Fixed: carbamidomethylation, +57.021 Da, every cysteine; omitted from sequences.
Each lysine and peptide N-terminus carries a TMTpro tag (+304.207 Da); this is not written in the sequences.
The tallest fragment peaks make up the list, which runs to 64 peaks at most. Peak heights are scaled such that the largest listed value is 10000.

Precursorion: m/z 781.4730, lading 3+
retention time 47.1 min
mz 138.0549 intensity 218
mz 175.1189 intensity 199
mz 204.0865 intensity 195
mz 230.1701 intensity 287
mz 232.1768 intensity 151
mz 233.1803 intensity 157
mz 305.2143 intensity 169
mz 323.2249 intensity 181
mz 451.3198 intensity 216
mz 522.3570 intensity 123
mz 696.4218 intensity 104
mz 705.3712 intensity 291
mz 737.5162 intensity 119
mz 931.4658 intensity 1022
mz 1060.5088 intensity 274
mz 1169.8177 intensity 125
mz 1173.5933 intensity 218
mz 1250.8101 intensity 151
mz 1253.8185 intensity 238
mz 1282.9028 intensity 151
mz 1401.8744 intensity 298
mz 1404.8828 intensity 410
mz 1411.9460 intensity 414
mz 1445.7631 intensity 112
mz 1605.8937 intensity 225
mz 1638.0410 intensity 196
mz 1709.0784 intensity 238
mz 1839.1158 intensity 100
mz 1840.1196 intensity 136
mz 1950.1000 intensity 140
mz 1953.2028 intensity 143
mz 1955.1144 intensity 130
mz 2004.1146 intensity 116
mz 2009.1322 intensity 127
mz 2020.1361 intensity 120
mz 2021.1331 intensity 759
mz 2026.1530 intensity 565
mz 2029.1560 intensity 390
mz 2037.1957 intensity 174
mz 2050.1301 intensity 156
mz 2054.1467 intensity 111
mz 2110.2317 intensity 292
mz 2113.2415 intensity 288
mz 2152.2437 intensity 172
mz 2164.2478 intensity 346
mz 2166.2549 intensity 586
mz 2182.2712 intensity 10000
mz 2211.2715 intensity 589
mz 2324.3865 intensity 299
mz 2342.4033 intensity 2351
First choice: KKIEPEAMLQSR
Confidence in the match: secure
PTMs: only the fixed ones; Elemental formula: C85[13C]21H183N21[15N]6O28S; Theoretical neutral mass: 2341.3973 Da; Mass error: -0.1 ppm; Bond coverage: 9 of 11; Protein match: Band 4.1-like protein 1 (Epb41l1, Q9WTP0); Species: Rattus norvegicus; Measured neutral mass: 2341.397 Da
Fragment matches:
175.1189  y1 +R
705.3712  y6
931.4658  y8 +PE
1060.5088  y9 +E
1173.5933  y10 +I
1605.8937  y11 +K
737.5162  b1 +K
1169.8177  b2 +K
1282.9028  b3 +I
1411.9460  b4 +E
1638.0410  b6 +PE
1709.0784  b7 +A
1840.1196  b8 +M
1953.2028  b9 +L
2342.4033  precursor
305.2143  whole tag

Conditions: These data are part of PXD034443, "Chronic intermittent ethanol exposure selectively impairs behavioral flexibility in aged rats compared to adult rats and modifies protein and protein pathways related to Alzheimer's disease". Sample organism: Rattus norvegicus. Conditions of this sample: material: hippocampus; time: aged (70 weeks old at start); tmt mix: ethanol gavage and water gavage rats; fraction: 16. Protease: trypsin. MS used: Q Exactive HF.